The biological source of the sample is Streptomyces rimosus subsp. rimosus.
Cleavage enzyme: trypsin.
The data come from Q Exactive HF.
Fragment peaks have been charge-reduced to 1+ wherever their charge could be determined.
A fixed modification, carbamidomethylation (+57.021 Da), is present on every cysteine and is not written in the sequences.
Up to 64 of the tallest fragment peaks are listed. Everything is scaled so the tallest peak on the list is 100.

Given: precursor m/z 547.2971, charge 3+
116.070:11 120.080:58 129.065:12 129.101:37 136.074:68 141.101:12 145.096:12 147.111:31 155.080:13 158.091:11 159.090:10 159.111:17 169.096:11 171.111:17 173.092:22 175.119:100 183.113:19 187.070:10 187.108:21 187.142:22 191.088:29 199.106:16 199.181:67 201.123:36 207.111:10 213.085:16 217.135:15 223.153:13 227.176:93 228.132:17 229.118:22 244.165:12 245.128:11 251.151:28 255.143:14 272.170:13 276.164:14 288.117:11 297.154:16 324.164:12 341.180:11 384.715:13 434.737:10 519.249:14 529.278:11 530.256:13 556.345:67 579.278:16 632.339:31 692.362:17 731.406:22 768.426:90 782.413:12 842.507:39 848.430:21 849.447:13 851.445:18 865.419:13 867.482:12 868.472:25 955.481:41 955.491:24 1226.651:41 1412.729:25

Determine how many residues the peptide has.
Length: 16 residues.

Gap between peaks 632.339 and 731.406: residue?
The residue mass of valine (V) is 99.068, which matches the gap of 99.067.

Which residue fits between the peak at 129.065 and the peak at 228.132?
The gap amounts to 99.067; the matching residue is valine (V) at residue mass 99.068.

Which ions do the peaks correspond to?
| m/z | ion |
|---|---|
| 175.119 | y1+ |
| 276.164 | y2+ |
| 519.249 | y4+ |
| 632.339 | y5+ |
| 731.406 | y6+ |
| 868.472 | y7+ |
| 434.737 | y7++ |
| 955.491 | y8+ |
| 1226.651 | y11+ |
| 1412.729 | y13+ |
| 129.065 | b2+ |
| 228.132 | b3+ |
| 158.091 | y1-NH3+ |
| 851.445 | y7-NH3+ |
| 297.154 | b4-H2O+ |
| 324.164 | int(VSH) |

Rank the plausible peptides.
1. AGVSVATVSHVLNETR 0.99

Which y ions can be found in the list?
y1, y2, y4, y5, y6, y7, y8, y11 and y13.